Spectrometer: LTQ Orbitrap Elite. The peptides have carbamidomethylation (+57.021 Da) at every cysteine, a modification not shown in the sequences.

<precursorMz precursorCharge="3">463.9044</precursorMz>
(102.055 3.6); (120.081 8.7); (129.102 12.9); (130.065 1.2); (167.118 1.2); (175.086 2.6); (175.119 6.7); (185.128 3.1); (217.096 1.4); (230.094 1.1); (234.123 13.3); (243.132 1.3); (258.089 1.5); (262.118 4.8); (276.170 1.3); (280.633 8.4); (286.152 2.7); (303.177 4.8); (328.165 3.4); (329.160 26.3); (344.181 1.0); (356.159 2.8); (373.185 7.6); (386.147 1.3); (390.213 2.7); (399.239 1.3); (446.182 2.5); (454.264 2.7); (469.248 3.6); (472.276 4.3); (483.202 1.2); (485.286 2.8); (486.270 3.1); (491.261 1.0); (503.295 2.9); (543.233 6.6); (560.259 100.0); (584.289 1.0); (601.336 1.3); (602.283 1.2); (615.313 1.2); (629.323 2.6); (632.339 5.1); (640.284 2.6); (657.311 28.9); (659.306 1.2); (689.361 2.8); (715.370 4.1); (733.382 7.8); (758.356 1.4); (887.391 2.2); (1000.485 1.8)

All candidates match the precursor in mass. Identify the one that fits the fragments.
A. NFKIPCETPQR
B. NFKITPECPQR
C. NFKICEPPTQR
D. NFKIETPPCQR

D: NFKIETPPCQR.

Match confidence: very high, 99%
Annotation: {"y1 +R": 175.119, "y2 +Q": 303.177, "y4 +PC": 560.259, "y4(2+)": 280.633, "y5 +P": 657.311, "y5(2+)": 329.160, "y6 +T": 758.356, "y8 +IE": 1000.485, "b2 +NF": 262.118, "b3 +K": 390.213, "b4 +I": 503.295, "b5 +E": 632.339, "b6 +T": 733.382, "y2-17": 286.152, "y3-17": 446.182, "y4-17": 543.233, "y5-17": 640.284, "y10-18(2+)": 629.323, "b3-17": 373.185, "b4-18": 485.286, "b4-17": 486.270, "b5-17": 615.313, "b6-18": 715.370, "a2": 234.123, "internal PC-28": 230.094, "internal IE": 243.132, "internal PC": 258.089, "internal FK": 276.170, "internal IET": 344.181, "internal PCQ": 386.147, "internal KIET": 472.276, "internal PPCQ": 483.202, "E immonium": 102.055, "F immonium": 120.081}